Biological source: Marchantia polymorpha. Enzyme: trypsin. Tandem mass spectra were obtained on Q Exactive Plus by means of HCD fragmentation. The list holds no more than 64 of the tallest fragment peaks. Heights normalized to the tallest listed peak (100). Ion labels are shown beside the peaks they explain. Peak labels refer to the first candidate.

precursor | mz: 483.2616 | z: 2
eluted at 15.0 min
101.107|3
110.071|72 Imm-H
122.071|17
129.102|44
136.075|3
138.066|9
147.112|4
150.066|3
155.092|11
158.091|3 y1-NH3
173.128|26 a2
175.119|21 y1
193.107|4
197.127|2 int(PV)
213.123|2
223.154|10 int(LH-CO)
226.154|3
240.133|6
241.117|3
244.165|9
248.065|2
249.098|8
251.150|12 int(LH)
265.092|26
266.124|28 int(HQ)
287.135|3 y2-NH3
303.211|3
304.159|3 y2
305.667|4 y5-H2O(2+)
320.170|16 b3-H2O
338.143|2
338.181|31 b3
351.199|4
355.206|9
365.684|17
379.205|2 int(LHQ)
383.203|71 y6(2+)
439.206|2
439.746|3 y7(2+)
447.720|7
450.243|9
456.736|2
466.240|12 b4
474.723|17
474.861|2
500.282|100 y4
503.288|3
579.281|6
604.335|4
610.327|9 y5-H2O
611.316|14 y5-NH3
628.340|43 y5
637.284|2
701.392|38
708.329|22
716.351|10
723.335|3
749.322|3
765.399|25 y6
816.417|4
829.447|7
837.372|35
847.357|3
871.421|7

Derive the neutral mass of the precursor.
A neutral mass of 964.509 Da follows from (m/z − 1.00728) × 2.

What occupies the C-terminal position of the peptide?
Arginine, R.

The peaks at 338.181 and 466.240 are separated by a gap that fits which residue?
The interval measures 128.059 and matches glutamine (Q), residue mass 128.059.

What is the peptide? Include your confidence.
SLHQPVER 99%

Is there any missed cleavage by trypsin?
None were missed.

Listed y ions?
y1, y2, y4, y5, y6 and y7.

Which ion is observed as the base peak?
m/z 500.282 is due to y4, that is, the last 4 residues (PVER), charge 1+.

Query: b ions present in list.
b3 and b4.